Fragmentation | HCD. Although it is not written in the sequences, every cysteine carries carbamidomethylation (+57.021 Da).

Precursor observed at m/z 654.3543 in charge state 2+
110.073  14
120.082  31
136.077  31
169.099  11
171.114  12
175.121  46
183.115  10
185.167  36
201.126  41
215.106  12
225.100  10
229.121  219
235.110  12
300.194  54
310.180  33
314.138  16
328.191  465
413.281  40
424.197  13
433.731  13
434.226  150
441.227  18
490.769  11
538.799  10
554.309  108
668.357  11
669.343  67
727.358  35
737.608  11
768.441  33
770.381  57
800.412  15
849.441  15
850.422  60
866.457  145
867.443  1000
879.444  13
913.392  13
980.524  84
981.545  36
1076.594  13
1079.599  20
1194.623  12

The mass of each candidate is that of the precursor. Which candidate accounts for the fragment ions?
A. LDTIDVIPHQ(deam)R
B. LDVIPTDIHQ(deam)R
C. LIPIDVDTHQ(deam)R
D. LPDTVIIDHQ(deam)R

LDVIPTDIHQ(deam)R, option B. Totals of matched b and y ions: 5 for A, 13 for B, 3 for C and 4 for D.

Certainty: almost certain, 99%
Fragment assignments: immonium H at 110.073, y1 at 175.121, a2 at 201.126, int(DV) at 215.106, b2 at 229.121, a3 at 300.194, b3-H2O at 310.180, int(PTD) at 314.138, b3 at 328.191, y3-NH3 at 424.197, y7^2+ at 434.226, y3 at 441.227, y8^2+ at 490.769, y4 at 554.309, y5 at 669.343, y6 at 770.381, y7-H2O at 849.441, y7-NH3 at 850.422, y7 at 867.443, y8 at 980.524, y9 at 1079.599, y10 at 1194.623